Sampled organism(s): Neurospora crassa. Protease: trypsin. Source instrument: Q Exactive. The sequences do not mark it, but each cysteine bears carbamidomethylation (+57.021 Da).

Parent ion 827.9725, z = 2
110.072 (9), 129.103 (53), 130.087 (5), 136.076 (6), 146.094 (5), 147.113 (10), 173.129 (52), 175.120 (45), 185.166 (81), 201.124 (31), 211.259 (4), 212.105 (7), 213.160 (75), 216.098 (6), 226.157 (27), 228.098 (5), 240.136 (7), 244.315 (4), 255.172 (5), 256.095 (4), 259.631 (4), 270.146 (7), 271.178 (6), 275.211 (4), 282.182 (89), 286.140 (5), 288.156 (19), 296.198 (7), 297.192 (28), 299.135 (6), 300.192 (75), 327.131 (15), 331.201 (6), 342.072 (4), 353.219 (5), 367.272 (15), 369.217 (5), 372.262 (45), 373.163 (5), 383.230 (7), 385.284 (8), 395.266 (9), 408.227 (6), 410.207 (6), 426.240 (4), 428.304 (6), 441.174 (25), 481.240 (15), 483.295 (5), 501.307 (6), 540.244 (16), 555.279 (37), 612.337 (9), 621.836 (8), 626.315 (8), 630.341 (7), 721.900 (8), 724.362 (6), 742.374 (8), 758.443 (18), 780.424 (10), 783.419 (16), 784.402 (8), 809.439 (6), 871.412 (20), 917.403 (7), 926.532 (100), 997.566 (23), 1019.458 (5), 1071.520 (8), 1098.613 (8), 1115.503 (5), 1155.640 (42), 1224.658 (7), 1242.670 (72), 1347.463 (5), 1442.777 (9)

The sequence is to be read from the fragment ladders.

A precursor at m/z 827.9725 with charge 2+ means a neutral mass of 1653.930 Da.

Take water plus a proton (19.018) as the start and read the y series from the C-terminus:
y1 147.113: +128.095 = K
y2 275.211: +128.098 = K
y3 372.262: +97.051 = P
y4 501.307: +129.045 = E
y5 630.341: +129.034 = E
y6 758.443: +128.102 = K
y8 926.532: +168.089 = maybe A + P; order not shown
y9 997.566: +71.034 = A
y10 1098.613: +101.047 = T
y11 1155.640: +57.027 = G
y12 1242.670: +87.030 = S
y14 1442.777: +200.107 = maybe L/I + S, or T + V; order not shown
Going from the last y ion to the whole peptide (MH+): 212.16 = maybe L/I + V; order not shown

Beginning at a proton (1.007), read the b ions from the N-terminus:
b2 213.160: +212.153 = maybe L/I + V; order not shown
b3 300.192: +87.032 = S

Joining the ladders at b 300.192 and y 1242.670: 113.08 = L/I

The steps fix <gap 212.153>SLSGTA<gap 168.089>KEEPKK, where a mass stands for residues that they leave open. L is written for L/I.

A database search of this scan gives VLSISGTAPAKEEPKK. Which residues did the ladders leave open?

VL accounts for the 212.153 gap (calc. 212.152).
PA accounts for the 168.089 gap (calc. 168.090).
Its calculated mass is 1653.930 Da, and the precursor gives 1653.930.

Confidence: confident
Interpreted peaks: 129.103 is y1-H2O, 130.087 is y1-NH3, 147.113 is y1, 173.129 is int(LS-CO), 185.166 is a2, 201.124 is int(LS), 213.160 is b2, 226.157 is int(PK), 240.136 is int(APA), 270.146 is int(TAP), 275.211 is y2, 282.182 is b3-H2O, 288.156 is int(SIS), 297.192 is int(PAK), 300.192 is b3, 372.262 is y3, 395.266 is b4-H2O, 483.295 is y4-H2O, 501.307 is y4, 555.279 is int(PAKEE), 612.337 is y5-H2O, 621.836 is y12(2+), 630.341 is y5, 721.900 is y14(2+), 758.443 is y6, 926.532 is y8, 997.566 is y9, 1098.613 is y10, 1155.640 is y11, 1224.658 is y12-H2O, 1242.670 is y12, 1442.777 is y14